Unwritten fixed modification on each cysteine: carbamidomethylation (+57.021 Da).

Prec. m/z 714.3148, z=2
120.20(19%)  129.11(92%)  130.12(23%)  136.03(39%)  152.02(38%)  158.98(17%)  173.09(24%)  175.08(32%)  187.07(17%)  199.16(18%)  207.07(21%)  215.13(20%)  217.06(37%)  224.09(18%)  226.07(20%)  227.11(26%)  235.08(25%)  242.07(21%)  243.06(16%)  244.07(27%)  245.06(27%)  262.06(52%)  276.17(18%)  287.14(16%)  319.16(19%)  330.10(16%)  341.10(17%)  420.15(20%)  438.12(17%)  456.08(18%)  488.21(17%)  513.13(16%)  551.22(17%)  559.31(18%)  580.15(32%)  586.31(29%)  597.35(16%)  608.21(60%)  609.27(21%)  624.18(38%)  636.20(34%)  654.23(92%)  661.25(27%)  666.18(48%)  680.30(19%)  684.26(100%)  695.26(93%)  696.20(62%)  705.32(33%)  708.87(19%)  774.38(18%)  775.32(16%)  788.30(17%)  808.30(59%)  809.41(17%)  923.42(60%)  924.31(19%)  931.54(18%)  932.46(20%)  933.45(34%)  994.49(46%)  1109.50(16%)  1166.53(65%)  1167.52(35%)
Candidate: FNGDADLSGMTGSR, very strong
Calculated mass: 1426.6147 Da; Error: +0.2 ppm; Matched intensity: 37%; From protein: Serpin B3 (SERPINB3, P29508); Location: 308-321; Taxon: Homo sapiens; Cleavage: one end was not made by the enzyme
Explained peaks: y1 175.08 | y4 420.15 | y5 551.22 | y6 608.21 | y7 695.26 | y8 808.30 | y9 923.42 | y10 994.49 | y12 1166.53 | b5-NH3 488.21 | b2-H2O or y2-H2O 244.07 | b2-NH3 or y2-NH3 245.06 | y2 or b2 262.06 | y3 or b3 319.16 | y11 or b11 1109.50 | prec-H2O^2+ 705.32 | y6 13C 609.27 | y8 13C 809.41 | y9 13C 924.31 | y12 13C 1167.52

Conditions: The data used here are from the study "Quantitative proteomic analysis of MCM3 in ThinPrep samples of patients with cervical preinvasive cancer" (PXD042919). The sample was taken from Homo sapiens. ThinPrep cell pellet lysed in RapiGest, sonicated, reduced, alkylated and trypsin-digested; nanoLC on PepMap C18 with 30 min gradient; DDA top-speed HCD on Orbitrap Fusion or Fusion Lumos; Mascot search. Sample details: material: cervical cytology cells (ThinPrep liquid-based sample); method: Orbitrap Fusion Lumos, DDA. Digestion was done with trypsin. Fragment tolerance: 0.5 m/z.